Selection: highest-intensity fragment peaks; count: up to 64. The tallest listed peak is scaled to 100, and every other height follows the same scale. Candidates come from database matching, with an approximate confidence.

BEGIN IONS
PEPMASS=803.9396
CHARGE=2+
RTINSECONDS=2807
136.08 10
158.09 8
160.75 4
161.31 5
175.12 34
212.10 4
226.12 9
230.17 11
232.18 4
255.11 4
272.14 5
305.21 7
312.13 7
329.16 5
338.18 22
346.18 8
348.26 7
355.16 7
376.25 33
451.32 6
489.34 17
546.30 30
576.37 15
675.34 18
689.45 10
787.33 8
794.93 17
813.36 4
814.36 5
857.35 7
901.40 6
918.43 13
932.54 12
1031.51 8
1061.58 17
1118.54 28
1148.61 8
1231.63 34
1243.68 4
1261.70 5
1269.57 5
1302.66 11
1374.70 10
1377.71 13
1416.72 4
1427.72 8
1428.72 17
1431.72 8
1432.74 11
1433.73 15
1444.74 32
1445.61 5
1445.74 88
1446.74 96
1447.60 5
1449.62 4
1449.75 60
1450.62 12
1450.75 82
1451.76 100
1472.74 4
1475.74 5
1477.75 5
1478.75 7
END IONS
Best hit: [+304.2071]-ALSLNEESLGNR
Posterior probability: 0.99
Elemental formula: C61[13C]7H116N18[15N]2O24; Precursor mass error: -0.0 ppm; Bonds covered: 9 of 11; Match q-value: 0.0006; Taxon: Mus musculus
Identified fragments:
1231.63 y11
175.12 y1
376.25 b1
546.30 y5
1118.54 y10
675.34 y6
794.93 precursor-H2O^2
489.34 b2
1061.58 b7
576.37 b3
918.43 y8
932.54 b6
689.45 b4
346.18 y3
1031.51 y9
158.09 y1-NH3
1148.61 b8
348.26 a1
305.21 whole tag
901.40 y8-NH3
1261.70 b9
272.14 y2-NH3
329.16 y3-NH3
1243.68 b9-H2O

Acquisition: Taxonomy: Mus musculus. Experimental condition: extract: streptavidin-enriched biotinylated proteins; fraction: fraction 4. Digestion enzyme: trypsin. Precursor fragmentation: HCD.